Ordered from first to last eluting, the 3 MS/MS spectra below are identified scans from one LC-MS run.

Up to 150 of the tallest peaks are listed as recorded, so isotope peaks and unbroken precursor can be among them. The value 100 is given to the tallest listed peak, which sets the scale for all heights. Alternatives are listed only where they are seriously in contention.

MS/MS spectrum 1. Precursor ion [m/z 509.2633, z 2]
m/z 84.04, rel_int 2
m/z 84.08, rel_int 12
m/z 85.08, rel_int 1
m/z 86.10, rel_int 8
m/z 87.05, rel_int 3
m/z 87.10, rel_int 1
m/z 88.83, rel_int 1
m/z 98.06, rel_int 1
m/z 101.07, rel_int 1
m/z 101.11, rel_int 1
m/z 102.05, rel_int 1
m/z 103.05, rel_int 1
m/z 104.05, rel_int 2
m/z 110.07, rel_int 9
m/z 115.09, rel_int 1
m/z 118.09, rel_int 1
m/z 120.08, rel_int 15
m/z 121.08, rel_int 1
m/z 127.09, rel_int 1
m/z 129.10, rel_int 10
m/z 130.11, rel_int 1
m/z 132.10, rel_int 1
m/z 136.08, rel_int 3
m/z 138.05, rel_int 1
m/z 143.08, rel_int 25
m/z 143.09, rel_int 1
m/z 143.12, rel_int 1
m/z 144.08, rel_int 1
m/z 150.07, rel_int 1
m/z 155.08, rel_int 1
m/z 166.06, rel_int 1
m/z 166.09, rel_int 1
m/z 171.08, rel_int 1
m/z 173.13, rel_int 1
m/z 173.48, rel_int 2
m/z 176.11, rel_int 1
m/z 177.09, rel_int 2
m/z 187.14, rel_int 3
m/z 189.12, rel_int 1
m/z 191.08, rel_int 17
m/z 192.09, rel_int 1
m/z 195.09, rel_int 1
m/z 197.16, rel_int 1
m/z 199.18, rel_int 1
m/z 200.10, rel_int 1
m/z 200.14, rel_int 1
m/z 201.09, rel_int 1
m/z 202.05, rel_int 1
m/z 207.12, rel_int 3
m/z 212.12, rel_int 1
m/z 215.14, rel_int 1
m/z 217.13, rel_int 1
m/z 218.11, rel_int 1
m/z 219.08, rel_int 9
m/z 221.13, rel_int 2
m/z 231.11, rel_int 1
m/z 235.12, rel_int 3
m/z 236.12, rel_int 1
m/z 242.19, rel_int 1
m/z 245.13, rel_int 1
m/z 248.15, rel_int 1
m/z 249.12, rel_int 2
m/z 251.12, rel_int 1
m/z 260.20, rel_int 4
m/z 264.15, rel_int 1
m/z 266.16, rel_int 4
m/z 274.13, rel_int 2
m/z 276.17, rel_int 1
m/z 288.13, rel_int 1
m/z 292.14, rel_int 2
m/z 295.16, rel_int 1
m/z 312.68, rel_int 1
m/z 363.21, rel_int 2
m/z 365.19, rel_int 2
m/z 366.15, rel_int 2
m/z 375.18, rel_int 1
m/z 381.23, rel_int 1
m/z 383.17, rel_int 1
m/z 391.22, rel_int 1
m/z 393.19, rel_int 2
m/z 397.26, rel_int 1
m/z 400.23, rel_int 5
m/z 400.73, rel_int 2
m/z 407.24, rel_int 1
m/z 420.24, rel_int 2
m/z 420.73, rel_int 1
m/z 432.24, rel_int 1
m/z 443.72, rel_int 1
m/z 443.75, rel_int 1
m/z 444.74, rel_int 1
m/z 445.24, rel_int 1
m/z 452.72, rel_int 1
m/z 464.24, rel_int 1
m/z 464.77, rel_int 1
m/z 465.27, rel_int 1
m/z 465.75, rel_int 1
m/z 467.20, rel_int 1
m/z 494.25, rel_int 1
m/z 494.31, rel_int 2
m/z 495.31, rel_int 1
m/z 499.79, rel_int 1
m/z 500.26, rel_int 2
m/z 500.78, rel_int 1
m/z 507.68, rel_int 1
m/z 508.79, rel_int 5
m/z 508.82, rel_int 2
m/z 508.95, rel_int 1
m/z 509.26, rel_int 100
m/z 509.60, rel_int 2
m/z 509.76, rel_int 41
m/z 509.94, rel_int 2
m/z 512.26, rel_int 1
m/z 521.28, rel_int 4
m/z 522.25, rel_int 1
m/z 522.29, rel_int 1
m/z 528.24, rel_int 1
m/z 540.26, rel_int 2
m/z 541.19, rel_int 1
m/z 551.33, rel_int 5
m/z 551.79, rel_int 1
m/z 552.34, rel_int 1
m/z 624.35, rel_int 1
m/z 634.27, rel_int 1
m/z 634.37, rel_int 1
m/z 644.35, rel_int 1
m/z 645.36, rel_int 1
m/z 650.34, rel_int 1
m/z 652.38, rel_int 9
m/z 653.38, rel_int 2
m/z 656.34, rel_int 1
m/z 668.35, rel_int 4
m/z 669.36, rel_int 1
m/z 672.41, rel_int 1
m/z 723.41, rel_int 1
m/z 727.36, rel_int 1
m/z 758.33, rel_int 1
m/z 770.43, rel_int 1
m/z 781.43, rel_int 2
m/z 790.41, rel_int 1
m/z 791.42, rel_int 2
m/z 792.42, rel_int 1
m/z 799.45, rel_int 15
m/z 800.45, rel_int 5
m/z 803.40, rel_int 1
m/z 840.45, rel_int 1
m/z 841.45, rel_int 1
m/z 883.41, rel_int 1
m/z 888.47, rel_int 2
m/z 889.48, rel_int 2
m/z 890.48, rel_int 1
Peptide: SMFTGPHKL
Reliability: very strong, 99%
Share of listed intensity explained: 68% | Backbone bonds with an ion: 8 of 8 | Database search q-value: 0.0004
Fragment matches: y1 +L at 132.10, y2 +K at 260.20, y3 +H at 397.26, y4 +P at 494.31, y5 +G at 551.33, y5^2 at 276.17, y6 +T at 652.38, y7 +F at 799.45, y7^2 at 400.23, y8^2 +M at 465.75, b2 +SM at 219.08, b3 +F at 366.15, b4 +T at 467.20, b7 +GPH at 758.33, b8^2 +K at 443.72, y2-18 at 242.19, y6-18 at 634.37, y7-18 at 781.43, y7-18^2 at 391.22, a2 at 191.08, p-18^2 at 500.26, p^2 at 509.26, internal GP-28 at 127.09, internal GP at 155.08, internal PH-28 at 207.12, internal FT-28 at 221.13, internal FT-18 at 231.11, internal PH at 235.12, internal FT at 249.12, internal HK at 266.16, internal GPH at 292.14, internal PHK at 363.21, internal TGPH at 393.19, internal GPHK at 420.24, immonium K-17 at 84.08, immonium L/I at 86.10, immonium K at 101.11, immonium M at 104.05, immonium H at 110.07, immonium F at 120.08, immonium K-17 13C at 85.08, immonium L/I 13C at 87.10, immonium F 13C at 121.08, a2 13C at 192.09, internal PH 13C at 236.12, y7^2 13C at 400.73, y4 13C at 495.31, p^2 13C at 509.76, y5 13C at 552.34, y6 13C at 653.38, y7 13C at 800.45

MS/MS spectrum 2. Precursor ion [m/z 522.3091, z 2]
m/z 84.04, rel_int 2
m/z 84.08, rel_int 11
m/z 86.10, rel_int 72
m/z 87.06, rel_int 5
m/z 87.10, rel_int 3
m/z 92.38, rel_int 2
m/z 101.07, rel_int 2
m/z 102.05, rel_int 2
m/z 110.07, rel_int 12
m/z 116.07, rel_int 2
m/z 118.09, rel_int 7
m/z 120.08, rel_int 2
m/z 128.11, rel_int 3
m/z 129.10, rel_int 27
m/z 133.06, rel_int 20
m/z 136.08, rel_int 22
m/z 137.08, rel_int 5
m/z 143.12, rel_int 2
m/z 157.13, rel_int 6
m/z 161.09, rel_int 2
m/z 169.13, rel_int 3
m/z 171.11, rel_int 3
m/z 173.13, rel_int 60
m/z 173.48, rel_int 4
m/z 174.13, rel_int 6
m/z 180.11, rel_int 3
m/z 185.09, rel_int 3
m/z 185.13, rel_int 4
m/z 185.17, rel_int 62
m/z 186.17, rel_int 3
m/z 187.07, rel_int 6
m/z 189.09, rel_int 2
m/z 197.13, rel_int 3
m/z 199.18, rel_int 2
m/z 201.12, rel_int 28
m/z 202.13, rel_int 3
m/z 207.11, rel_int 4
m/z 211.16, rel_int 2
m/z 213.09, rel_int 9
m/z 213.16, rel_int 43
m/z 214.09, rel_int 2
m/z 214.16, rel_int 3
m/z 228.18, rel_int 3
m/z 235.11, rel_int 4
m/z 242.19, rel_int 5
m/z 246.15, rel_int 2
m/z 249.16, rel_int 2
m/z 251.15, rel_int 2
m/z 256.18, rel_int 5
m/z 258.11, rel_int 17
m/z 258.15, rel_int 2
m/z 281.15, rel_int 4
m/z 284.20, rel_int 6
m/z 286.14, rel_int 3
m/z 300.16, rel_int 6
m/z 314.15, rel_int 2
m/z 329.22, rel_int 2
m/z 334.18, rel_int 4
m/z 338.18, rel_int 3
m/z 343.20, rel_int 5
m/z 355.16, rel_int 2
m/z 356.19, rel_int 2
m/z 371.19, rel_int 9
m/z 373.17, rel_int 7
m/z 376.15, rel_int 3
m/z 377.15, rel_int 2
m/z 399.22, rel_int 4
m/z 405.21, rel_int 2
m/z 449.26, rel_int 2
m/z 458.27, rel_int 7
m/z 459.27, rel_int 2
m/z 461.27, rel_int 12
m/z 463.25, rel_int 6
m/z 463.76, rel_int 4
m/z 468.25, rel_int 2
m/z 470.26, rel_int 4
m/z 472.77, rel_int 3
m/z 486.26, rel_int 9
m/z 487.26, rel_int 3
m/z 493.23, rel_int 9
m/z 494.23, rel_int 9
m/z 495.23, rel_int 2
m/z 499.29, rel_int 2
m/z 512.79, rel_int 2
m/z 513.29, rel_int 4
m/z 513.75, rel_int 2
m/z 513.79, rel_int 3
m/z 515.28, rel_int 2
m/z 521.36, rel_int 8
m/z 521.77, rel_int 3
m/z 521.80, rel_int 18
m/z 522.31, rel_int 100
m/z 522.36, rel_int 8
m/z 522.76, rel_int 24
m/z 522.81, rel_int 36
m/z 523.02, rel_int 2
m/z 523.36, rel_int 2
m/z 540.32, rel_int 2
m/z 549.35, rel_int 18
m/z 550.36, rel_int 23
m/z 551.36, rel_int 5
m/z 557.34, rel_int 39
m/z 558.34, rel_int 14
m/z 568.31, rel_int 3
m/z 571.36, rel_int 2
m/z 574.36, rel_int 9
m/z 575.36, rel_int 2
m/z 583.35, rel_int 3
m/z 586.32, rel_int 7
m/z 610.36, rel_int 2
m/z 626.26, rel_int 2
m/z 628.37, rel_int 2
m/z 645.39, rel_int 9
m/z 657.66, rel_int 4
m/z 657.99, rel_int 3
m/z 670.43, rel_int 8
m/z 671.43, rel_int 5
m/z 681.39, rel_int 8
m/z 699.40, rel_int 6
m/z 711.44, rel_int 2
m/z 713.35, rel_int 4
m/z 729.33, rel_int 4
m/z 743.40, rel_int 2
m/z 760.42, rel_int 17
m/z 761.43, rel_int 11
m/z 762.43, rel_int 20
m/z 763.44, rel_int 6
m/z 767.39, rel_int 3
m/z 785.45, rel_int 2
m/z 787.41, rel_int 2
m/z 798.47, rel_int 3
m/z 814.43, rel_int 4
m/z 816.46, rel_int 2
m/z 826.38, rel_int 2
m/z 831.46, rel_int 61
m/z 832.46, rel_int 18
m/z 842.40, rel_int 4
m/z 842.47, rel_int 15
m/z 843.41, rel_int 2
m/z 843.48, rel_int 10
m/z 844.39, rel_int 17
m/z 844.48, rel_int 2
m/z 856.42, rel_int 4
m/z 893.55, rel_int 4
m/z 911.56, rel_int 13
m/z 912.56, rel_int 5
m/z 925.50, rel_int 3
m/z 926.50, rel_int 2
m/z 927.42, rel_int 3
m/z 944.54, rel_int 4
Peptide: VLADALKSIN
Reliability: very strong, 99%
Share of listed intensity explained: 46% | Backbone bonds with an ion: 9 of 9 | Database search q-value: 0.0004
Fragment matches: y1 +N at 133.06, y2 +I at 246.15, y4 +KS at 461.27, y5 +L at 574.36, y6 +A at 645.39, y7 +D at 760.42, y8 +A at 831.46, y9 +L at 944.54, y9^2 at 472.77, b2 +VL at 213.16, b3 +A at 284.20, b4 +D at 399.22, b5 +A at 470.26, b6 +L at 583.35, b7 +K at 711.44, b8 +S at 798.47, b9 +I at 911.56, y6-17 at 628.37, y7-17 at 743.40, y8-17 at 814.43, b9-18 at 893.55, a2 at 185.17, p^2 at 522.31, internal ADA at 258.11, internal LAD at 300.16, internal LKS at 329.22, internal LADA at 371.19, immonium K-17 at 84.08, immonium L/I at 86.10, immonium N at 87.06, immonium L/I 13C at 87.10, a2 13C at 186.17, b2 13C at 214.16, p^2 13C at 522.81, y5 13C at 575.36, y7 13C at 761.43, y8 13C at 832.46, b9 13C at 912.56
Another precursor seems to contribute: SLGDIPVSRV/2 at m/z 521.80, with y1 at 118.09, b2 at 201.12, b3 at 258.15, b4 at 373.17, b5 at 486.26, y5 at 557.34, y6 at 670.43, y7 at 785.45, y8 at 842.47

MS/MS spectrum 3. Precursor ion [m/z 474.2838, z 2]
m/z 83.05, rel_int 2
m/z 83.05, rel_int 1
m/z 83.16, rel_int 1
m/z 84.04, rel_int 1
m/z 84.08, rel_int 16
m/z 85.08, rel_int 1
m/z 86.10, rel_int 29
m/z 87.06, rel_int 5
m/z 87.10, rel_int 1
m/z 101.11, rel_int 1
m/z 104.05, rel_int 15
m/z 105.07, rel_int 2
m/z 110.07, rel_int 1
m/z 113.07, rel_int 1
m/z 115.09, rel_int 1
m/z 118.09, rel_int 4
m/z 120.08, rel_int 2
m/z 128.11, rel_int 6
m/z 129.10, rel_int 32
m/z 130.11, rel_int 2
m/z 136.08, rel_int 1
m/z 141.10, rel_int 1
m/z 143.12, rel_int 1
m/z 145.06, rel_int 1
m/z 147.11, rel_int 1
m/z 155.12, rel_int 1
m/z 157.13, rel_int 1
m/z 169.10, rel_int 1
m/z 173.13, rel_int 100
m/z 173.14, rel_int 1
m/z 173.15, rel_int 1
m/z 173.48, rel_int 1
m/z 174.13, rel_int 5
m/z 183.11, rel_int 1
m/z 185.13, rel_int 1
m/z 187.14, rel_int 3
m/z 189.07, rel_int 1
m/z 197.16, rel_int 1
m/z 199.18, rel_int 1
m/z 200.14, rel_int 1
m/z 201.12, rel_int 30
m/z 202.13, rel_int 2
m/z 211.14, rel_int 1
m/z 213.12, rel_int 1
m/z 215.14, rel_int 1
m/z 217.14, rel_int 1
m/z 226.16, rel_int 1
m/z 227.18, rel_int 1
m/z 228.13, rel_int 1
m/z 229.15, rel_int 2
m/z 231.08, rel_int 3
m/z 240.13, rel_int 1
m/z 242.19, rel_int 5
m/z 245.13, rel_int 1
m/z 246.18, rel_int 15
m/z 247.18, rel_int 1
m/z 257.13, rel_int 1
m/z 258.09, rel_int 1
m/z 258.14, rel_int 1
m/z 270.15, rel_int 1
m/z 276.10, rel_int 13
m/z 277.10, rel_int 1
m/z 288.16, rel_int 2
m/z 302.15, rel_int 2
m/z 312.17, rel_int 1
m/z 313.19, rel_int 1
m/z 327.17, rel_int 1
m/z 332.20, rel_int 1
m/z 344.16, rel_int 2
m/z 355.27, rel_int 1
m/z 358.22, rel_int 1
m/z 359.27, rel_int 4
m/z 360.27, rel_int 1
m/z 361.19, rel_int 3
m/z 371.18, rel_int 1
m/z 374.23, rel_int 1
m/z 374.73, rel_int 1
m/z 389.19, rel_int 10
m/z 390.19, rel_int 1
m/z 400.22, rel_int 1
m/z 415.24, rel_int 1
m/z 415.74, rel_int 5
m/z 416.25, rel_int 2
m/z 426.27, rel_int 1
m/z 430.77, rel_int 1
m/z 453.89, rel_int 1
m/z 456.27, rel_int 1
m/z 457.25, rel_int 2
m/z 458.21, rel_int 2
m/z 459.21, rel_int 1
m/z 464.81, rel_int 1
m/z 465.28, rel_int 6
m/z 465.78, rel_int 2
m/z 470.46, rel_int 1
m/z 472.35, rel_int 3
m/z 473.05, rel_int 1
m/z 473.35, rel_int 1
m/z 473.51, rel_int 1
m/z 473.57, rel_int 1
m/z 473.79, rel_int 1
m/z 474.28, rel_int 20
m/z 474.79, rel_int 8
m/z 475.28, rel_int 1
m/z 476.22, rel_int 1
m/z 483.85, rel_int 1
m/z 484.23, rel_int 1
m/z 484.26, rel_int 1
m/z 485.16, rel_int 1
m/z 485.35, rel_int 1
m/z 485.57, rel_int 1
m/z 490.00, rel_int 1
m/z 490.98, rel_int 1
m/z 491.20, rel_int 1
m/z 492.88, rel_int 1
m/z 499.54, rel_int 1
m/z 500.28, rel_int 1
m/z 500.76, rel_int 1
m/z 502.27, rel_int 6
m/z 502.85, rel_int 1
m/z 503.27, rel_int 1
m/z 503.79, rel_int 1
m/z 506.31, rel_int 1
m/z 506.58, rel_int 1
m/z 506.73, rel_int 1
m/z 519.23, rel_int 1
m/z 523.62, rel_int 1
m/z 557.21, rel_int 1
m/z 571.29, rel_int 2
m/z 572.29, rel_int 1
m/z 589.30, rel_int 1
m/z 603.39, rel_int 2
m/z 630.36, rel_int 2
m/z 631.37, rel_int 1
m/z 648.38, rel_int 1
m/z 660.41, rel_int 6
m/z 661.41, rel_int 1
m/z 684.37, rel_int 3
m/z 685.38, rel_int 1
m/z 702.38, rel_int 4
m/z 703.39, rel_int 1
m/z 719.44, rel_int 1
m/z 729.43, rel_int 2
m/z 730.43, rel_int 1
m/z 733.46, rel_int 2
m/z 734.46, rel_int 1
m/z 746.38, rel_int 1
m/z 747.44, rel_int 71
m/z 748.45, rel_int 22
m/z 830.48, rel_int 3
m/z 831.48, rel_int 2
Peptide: SISGMLLKV
Reliability: very strong, 99%
Share of listed intensity explained: 78% | Backbone bonds with an ion: 8 of 8 | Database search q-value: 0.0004
Fragment matches: y1 +V at 118.09, y2 +K at 246.18, y3 +L at 359.27, y4 +L at 472.35, y5 +M at 603.39, y6 +G at 660.41, y7 +S at 747.44, y7^2 at 374.23, y8^2 +I at 430.77, b2 +SI at 201.12, b3 +S at 288.16, b5 +GM at 476.22, b6 +L at 589.30, b7 +L at 702.38, b8 +K at 830.48, b8^2 at 415.74, y2-17 at 229.15, y7-18 at 729.43, b2-18 at 183.11, b3-18 at 270.15, b4-18 at 327.17, b5-18 at 458.21, b6-18 at 571.29, b7-18 at 684.37, a2 at 173.13, p-18^2 at 465.28, p^2 at 474.28, internal SG at 145.06, internal GM at 189.07, internal LL-28 at 199.18, internal ML-28 at 217.14, internal LL at 227.18, internal ISG-18 at 240.13, internal LK at 242.19, internal ML at 245.13, internal SGM-18 at 258.09, internal ISG at 258.14, internal SGM at 276.10, internal GML at 302.15, internal LLK at 355.27, internal MLL at 358.22, internal ISGM at 389.19, internal GMLL at 415.24, immonium K-17 at 84.08, immonium L/I at 86.10, immonium K at 101.11, immonium M at 104.05, immonium K-17 13C at 85.08, immonium L/I 13C at 87.10, b2 13C at 202.13, y2 13C at 247.18, internal SGM 13C at 277.10, y3 13C at 360.27, y7^2 13C at 374.73, internal ISGM 13C at 390.19, b8^2 13C at 416.25, b5-18 13C at 459.21, p-18^2 13C at 465.78, y4 13C at 473.35, p^2 13C at 474.79, b6-18 13C at 572.29, y6 13C at 661.41, b7-18 13C at 685.38, b7 13C at 703.39, y7-18 13C at 730.43, y7 13C at 748.45, b8 13C at 831.48

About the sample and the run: The sample derives from Homo sapiens. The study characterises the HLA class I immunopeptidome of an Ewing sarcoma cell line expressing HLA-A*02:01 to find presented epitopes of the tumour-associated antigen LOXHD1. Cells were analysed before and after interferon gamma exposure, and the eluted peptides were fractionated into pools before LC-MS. The sample: run type: fraction series; strain: SK-N-MC expressing HLA-A*02:01; material: cells; health: Ewing sarcoma; treatment: interferon gamma; dose: 100 IU/mL; time: 24 h; extract: HLA class I peptides (bb7.2 immunoprecipitation); fraction: 8. The peptides were not produced by a protease digestion step. Note that the data were acquired on Orbitrap Fusion with HCD fragmentation.